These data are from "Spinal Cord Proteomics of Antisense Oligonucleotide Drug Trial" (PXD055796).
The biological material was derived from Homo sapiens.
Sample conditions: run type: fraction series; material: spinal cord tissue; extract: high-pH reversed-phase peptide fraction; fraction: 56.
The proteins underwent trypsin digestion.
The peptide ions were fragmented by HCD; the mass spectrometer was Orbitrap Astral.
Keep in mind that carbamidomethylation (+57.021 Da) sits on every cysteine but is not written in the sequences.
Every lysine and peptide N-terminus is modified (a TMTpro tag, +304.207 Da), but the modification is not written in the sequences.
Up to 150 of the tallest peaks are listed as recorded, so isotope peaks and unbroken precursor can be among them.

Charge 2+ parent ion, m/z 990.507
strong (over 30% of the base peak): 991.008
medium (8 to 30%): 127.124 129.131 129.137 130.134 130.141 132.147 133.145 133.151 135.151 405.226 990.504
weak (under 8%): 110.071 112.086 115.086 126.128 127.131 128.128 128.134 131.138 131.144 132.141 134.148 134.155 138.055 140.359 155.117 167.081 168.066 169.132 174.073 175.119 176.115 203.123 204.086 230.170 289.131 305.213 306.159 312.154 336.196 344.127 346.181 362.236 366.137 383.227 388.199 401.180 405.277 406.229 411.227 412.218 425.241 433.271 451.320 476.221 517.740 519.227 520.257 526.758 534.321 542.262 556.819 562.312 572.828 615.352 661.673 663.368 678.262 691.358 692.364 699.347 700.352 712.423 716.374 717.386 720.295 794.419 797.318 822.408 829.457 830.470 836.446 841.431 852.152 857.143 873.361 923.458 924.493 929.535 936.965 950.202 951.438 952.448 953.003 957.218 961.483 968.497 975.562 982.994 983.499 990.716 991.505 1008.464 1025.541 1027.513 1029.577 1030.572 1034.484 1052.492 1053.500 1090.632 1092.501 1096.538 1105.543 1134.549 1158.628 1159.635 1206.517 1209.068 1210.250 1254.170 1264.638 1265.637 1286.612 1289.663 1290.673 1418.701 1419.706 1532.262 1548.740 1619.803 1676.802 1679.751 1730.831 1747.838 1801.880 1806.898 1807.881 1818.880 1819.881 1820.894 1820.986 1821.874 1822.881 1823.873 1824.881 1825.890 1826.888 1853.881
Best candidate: GAEEMETVIPVDVMR (99%)
Mods: only the fixed ones
Formula: C78[13C]7H143N19[15N]2O28S2
Theoretical neutral mass: 1979.0028 Da
Bonds covered: 13 of 14
Source protein: Parkinson disease protein 7 (PARK7, Q99497)
Protein's organism: Homo sapiens
Observed mass: 1978.999 Da
Assigned peaks:
990.504: p²⁺
405.226: y3
129.131: reporter ion
133.151: reporter ion
129.137: reporter ion
135.151: reporter ion
127.124: reporter ion
130.134: reporter ion
132.147: reporter ion
133.145: reporter ion
130.141: reporter ion
127.131: reporter ion
126.128: reporter ion
134.148: reporter ion
128.128: reporter ion
128.134: reporter ion
132.141: reporter ion
131.138: reporter ion
175.119: y1
131.144: reporter ion
716.374: y6
134.155: reporter ion
312.154: PVD internal
691.358: b4
406.229: y3 13C
1052.492: b7
306.159: y2
692.364: b4 13C
433.271: b2
362.236: b1
951.438: b6
952.448: b6 13C
542.262: PVDVM internal
699.347: y6-NH3
829.457: y7
1419.706: y12 13C
822.408: b5
520.257: y4
1029.577: y9
1034.484: b7-H2O
305.213: whole tag
562.312: b3
1418.701: y12
1265.637: b9 13C
1053.500: b7 13C
112.086: immonium R-NH3
1289.663: y11
405.277: a2
1264.638: b9
534.321: a3
388.199: y3-NH3
1158.628: y10
289.131: y2-NH3
1290.673: y11 13C
425.241: IPVD internal